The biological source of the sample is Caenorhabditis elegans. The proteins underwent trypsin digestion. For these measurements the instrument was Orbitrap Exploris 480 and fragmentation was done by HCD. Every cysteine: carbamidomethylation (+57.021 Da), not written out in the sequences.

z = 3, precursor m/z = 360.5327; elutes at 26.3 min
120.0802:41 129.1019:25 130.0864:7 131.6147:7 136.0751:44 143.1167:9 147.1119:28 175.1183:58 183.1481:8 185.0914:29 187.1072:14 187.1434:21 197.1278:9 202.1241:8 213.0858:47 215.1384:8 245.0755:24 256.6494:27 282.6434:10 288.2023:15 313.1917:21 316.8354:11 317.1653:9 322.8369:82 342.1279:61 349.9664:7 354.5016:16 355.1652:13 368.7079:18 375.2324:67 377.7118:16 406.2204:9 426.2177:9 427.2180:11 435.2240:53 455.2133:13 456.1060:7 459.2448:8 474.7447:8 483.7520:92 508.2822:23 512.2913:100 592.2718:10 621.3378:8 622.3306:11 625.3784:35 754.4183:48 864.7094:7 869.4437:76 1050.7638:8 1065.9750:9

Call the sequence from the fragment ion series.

The neutral mass calculated from the precursor m/z 360.5327 and charge 3+ is 1078.576 Da.

Stepping through the y ions from the C-terminus, beginning from water plus a proton (19.018):
y1 175.1183: +156.1005 = R
y2 288.2023: +113.0840 = L/I
y3 375.2324: +87.0301 = S
y4 512.2913: +137.0589 = H
y5 625.3784: +113.0871 = L/I
y6 754.4183: +129.0399 = E
y7 869.4437: +115.0254 = D
Interval from the last y ion to the full peptide (MH+): 210.14 = a gap, perhaps L/I + P

What the steps support is [210.14 Da]DELHSLR; they leave the rest open. Leu and Ile weigh the same, so both are written L.

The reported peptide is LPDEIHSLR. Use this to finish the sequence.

The gap of 210.14 is LP, calculated 210.137.
Whole peptide: calculated 1078.577 Da, measured 1078.576.

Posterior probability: 0.99
Interpreted peaks: 175.1183 -> y1, 183.1481 -> a2, 185.0914 -> int(PD-28), 213.0858 -> int(PD), 245.0755 -> int(DE), 256.6494 -> y4(2+), 288.2023 -> y2, 313.1917 -> y5(2+), 322.8369 -> y8(3+), 342.1279 -> int(PDE), 368.7079 -> y6-18(2+), 375.2324 -> y3, 377.7118 -> y6(2+), 426.2177 -> y7-18(2+), 427.2180 -> a4, 435.2240 -> y7(2+), 455.2133 -> b4, 474.7447 -> y8-18(2+), 483.7520 -> y8(2+), 512.2913 -> y4, 592.2718 -> int(PDEIH), 625.3784 -> y5, 754.4183 -> y6, 869.4437 -> y7